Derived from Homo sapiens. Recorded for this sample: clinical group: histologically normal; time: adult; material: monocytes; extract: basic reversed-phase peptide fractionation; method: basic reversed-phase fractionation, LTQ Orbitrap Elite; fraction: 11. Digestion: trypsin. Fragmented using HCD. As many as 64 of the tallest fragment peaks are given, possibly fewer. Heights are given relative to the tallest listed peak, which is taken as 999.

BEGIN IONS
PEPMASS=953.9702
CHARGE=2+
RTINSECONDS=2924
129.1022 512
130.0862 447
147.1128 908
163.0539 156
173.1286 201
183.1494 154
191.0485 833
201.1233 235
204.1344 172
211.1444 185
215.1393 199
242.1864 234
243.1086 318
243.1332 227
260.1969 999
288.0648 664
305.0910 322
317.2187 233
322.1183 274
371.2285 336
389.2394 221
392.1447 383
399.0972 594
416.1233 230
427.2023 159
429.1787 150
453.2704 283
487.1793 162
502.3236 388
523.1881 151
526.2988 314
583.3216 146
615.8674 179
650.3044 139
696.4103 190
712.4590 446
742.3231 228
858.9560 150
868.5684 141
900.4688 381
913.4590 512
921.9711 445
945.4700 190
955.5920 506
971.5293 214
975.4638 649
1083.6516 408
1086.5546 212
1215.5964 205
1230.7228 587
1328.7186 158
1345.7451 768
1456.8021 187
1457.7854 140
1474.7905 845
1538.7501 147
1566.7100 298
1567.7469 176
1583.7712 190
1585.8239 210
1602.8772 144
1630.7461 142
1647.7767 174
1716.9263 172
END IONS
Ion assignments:
y1-H2O: 129.1022
y1-NH3: 130.0862
y1: 147.1128
a1: 163.0539
internal PI-CO: 183.1494
b1: 191.0485
internal PI: 211.1444
internal LE-CO: 215.1393
y2-H2O: 242.1864
internal NQ: 243.1086
internal LE: 243.1332
y2: 260.1969
b2-NH3: 288.0648
b2: 305.0910
y3-H2O: 371.2285
y3: 389.2394
internal EDF: 392.1447
b3-NH3: 416.1233
internal PILE: 453.2704
internal NQED: 487.1793
y4: 502.3236
y10++: 615.8674
y6: 712.4590
y14++: 858.9560
y7: 868.5684
parent-CH4SO++: 921.9711
y8: 955.5920
y9: 1083.6516
y10: 1230.7228
y11-NH3: 1328.7186
y11: 1345.7451
y12: 1474.7905
y13-NH3: 1585.8239
Proposed sequence: (carb)-M(ox)NQEDFQSRPILELK
Confidence: 99%
Elemental formula: C81H131N23O28S | Error: +0.2 ppm | Matched intensity: 64% | Backbone bonds with an ion: 13 of 14 | Observed mass: 1905.926 Da | Order not fixed by the main ion series: P10-I11